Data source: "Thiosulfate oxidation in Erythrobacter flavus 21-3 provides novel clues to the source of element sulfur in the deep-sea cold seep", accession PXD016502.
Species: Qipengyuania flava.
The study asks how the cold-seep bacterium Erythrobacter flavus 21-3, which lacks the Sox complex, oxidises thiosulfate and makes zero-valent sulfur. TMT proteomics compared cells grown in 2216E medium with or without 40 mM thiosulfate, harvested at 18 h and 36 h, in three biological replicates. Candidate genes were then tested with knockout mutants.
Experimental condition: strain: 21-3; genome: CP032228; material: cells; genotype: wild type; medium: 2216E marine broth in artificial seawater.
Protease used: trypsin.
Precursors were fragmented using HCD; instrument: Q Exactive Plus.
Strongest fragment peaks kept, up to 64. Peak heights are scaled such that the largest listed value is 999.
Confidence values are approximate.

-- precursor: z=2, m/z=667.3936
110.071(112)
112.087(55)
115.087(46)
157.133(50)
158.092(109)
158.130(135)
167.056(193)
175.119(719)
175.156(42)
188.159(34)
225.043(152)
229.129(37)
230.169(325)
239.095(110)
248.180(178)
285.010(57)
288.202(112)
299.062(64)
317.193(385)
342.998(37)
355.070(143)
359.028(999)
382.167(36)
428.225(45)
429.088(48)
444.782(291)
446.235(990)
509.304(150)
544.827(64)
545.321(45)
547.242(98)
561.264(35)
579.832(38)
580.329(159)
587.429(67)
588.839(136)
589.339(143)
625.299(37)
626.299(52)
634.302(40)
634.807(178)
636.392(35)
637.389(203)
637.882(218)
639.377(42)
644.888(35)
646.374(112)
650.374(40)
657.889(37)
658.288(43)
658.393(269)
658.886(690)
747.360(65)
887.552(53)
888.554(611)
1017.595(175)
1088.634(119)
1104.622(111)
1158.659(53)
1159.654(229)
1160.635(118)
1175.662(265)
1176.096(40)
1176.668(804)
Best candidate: (tmt)-K(tmt)SVDEAAR
Chance of being right: 99%
Molecular formula: C51[13C]8H102N14[15N]2O18
Theoretical neutral mass: 1332.7767 Da
Explained intensity: 50%
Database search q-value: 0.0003
Neutral mass: 1332.773 Da
Residues the ladder does not order: S2-V3
Assigned peaks: 112.087 immonium R-NH3, 158.092 y1-NH3, 175.119 y1, 229.129 y2-NH3, 230.169 whole tag, 317.193 y3, 428.225 y4-H2O, 444.782 b4²⁺, 446.235 y4, 509.304 b5²⁺, 544.827 b6²⁺, 561.264 y5, 580.329 b7²⁺, 587.429 b1, 658.393 parent-H2O²⁺, 658.886 parent-NH3²⁺, 747.360 y7, 888.554 b4, 1017.595 b5, 1088.634 b6, 1159.654 b7